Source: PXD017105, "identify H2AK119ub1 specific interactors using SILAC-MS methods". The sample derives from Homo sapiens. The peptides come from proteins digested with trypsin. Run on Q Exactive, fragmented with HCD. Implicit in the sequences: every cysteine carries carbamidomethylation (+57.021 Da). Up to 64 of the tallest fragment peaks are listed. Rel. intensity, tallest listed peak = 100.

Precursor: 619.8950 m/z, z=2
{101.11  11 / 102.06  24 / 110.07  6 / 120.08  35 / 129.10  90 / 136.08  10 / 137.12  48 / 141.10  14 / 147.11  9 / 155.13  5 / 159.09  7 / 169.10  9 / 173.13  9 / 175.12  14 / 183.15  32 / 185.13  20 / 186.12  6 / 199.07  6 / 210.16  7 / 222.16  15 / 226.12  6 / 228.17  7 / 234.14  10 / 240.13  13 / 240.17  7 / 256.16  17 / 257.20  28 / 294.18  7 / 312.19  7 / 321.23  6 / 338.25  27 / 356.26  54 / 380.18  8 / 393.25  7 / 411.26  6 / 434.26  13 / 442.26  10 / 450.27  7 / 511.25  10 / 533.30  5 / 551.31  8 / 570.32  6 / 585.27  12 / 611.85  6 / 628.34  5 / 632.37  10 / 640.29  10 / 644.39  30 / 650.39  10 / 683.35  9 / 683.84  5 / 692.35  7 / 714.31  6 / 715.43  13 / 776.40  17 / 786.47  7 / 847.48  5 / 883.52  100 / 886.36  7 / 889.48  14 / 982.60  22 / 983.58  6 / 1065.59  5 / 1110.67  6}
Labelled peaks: a1 101.11; y1-H2O 129.10; y1 147.11; y2 234.14; int PAA 240.13; b2-NH3 240.17; b2 257.20; int PIT-H2O 294.18; int PIT 312.19; b3-H2O 338.25; b3 356.26; int PITV 411.26; y4 434.26; y9++ 442.26; int PAAPI 450.27; int PAAPIT 551.31; y6 644.39; y7 715.43; y8 786.47; y9 883.52; y10 982.60; y11 1110.67
Proposed sequence: KKVPAAPITVSK
Est. probability: 99%
Alternative assignments: none
Elemental formula: C57H103N15O15
Calculated mass: 1237.7758 Da
Share of listed intensity explained: 51%
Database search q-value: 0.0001
Species: Homo sapiens
Order taken from the database: P7-I8, T9-V10